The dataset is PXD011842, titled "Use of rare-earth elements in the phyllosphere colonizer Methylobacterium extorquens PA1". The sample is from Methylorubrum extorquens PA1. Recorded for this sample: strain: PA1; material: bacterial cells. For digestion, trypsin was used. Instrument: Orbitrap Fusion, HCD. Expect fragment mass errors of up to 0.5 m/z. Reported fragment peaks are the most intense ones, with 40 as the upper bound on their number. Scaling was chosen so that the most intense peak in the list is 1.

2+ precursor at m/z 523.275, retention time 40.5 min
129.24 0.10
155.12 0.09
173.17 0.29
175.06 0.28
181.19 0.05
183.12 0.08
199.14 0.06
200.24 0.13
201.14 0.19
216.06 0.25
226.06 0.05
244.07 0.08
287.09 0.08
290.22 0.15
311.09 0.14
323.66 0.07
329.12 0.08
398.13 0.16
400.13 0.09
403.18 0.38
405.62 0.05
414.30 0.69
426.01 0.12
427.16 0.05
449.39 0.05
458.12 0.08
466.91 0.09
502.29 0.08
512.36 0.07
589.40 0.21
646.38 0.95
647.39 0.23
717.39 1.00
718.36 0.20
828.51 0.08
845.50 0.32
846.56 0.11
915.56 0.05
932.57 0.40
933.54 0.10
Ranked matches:
  ISQAGWIDR - very high, 99%
PTMs: none; Molecular formula: C46H72N14O14; Monoisotopic mass: 1044.5352 Da; Bond coverage: 8 of 8; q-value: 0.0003; Precursor neutral mass: 1044.535 Da; Residues the ladder does not order: none
Marked peaks:
y1 +R: 175.06
y2 +D: 290.22
y3 +I: 403.18
y4 +W: 589.40
y5 +G: 646.38
y5²⁺: 323.66
y6 +A: 717.39
y7 +Q: 845.50
y8 +S: 932.57
y8²⁺: 466.91
b2 +IS: 201.14
b3 +Q: 329.12
b4 +A: 400.13
y7-NH3: 828.51
y7-H2O²⁺: 414.30
y8-NH3: 915.56
b2-H2O: 183.12
b3-H2O: 311.09
a2: 173.17
y5 M+1: 647.39
y6 M+1: 718.36
y7 M+1: 846.56
y8 M+1: 933.54